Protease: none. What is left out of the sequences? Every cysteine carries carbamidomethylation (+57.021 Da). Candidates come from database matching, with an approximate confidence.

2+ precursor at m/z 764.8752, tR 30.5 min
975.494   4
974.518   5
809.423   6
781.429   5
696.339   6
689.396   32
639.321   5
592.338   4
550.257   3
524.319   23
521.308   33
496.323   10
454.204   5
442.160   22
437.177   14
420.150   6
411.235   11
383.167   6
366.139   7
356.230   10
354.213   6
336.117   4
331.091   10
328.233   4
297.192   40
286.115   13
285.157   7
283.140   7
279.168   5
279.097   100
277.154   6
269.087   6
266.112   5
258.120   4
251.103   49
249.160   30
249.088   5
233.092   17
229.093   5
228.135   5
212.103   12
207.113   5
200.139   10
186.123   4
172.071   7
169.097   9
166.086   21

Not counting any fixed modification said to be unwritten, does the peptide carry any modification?
No, none to report.

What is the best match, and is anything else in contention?
YDYIGNNPAKGGLF (99%)

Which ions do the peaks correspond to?
166.086 → y1
169.097 → int. PA
172.071 → int. GN
186.123 → int. KG
200.139 → int. AK
212.103 → int. NP
228.135 → int. GGL
229.093 → int. NN
249.160 → int. YI-CO
251.103 → a2
277.154 → int. YI
279.097 → b2
279.168 → y2
283.140 → int. NPA
285.157 → int. IGN
286.115 → int. GNN
297.192 → int. PAK
354.213 → int. PAKG
356.230 → int. KGGL
383.167 → int. GNNP
411.235 → int. NPAK
442.160 → b3
521.308 → y5
524.319 → int. PAKGGL
592.338 → y6
689.396 → y7

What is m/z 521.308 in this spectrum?
That's y5 at m/z 521.308, in other words the last 5 residues (KGGLF), charge 1+.